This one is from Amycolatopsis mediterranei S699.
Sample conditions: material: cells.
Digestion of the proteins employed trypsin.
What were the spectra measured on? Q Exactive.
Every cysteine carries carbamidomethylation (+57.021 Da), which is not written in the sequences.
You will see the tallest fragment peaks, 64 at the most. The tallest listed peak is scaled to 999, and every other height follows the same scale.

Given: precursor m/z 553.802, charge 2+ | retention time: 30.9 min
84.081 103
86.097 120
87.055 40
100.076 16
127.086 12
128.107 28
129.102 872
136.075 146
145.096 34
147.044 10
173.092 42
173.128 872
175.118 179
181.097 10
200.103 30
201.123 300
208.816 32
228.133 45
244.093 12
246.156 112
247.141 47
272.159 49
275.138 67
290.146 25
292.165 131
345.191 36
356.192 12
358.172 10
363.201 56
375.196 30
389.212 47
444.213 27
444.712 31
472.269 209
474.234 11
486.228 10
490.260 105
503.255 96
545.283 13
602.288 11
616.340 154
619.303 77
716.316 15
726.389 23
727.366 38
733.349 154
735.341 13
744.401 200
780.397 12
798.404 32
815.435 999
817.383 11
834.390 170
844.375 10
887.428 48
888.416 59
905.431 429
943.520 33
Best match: YKAQLQEAR
Match confidence: near certain, 99%
Alternatives: nothing close
Modified residues: none | Chemical formula: C48H79N15O15 | Calculated monoisotopic mass: 1105.5880 Da | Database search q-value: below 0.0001 | Taxon: Amycolatopsis mediterranei | Observed mass: 1105.589 Da
Matched peaks: 175.118: y1 | 246.156: y2 | 375.196: y3 | 503.255: y4 | 616.340: y5 | 744.401: y6 | 815.435: y7 | 472.269: y8++ | 292.165: b2 | 363.201: b3 | 358.172: y3-NH3 | 486.228: y4-NH3 | 726.389: y6-H2O | 727.366: y6-NH3 | 798.404: y7-NH3 | 275.138: b2-NH3 | 345.191: b3-H2O | 474.234: b4-NH3 | 545.283: precursor-NH3++ | 200.103: int. AQ | 84.081: immonium K-NH3 | 86.097: immonium L/I | 136.075: immonium Y
Further peaks fit a co-eluting peptide: SIATNETVDR/2 at m/z 553.28, with 201.123: b2 | 272.159: b3 | 290.146: y2 | 389.212: y3 | 490.260: y4 | 619.303: y5 | 733.349: y6 | 834.390: y7 | 905.431: y8